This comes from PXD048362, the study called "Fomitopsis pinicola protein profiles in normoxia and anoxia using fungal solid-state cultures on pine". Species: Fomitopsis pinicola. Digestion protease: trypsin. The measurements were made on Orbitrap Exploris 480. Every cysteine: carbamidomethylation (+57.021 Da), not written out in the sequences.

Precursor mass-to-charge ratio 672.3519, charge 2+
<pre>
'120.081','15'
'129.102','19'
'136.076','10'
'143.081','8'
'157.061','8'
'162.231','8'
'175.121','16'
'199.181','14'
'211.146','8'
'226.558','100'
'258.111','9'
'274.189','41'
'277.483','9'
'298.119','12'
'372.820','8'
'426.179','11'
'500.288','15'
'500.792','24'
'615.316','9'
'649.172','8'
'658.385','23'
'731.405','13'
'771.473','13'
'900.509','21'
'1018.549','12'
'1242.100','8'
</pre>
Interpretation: EWQELGIVDVR (prob. 99%)
Chemical formula: C60H94N16O19
Precursor error: +0.8 ppm
Explained intensity: 31%
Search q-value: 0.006
Protein match: Cytochrome P450 oxidoreductase OrdA-like protein (FOMPIDRAFT_152196, S8E679)
Observed mass: 1342.689 Da
Residues the ladder does not order: E1-Q3, G6-D9
Explained peaks:
y1: 175.121
y2: 274.189
y6: 658.385
y7: 771.473
y8: 900.509
b2-H2O: 298.119
b3-H2O: 426.179